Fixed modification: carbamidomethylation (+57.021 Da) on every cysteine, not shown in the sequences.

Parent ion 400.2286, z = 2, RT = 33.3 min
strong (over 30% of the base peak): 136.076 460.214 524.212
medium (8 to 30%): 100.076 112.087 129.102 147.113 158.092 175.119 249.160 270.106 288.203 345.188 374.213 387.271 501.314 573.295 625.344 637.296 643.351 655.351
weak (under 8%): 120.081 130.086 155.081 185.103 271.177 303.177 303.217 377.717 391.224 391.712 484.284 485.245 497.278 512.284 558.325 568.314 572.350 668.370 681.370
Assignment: [Formyl]-RLQAAGR
How sure: possible
Observed mass: 798.443 Da
Peak labels: 175.119 y1+, 374.213 y4+, 625.344 b6+, 158.092 y1-NH3+, 112.087 Imm-R-NH3, 391.712 parent-NH3++, 497.278 b4+, 185.103 b1+, 303.177 y3+, 568.314 b5+, 485.245 y5-NH3+, 391.224 parent-H2O++

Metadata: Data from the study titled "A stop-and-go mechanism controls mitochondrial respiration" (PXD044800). Organism(s): Saccharomyces cerevisiae. Conditions of this sample: material: mitochondria. Digestion was done with trypsin. Instrument | Orbitrap Exploris 480.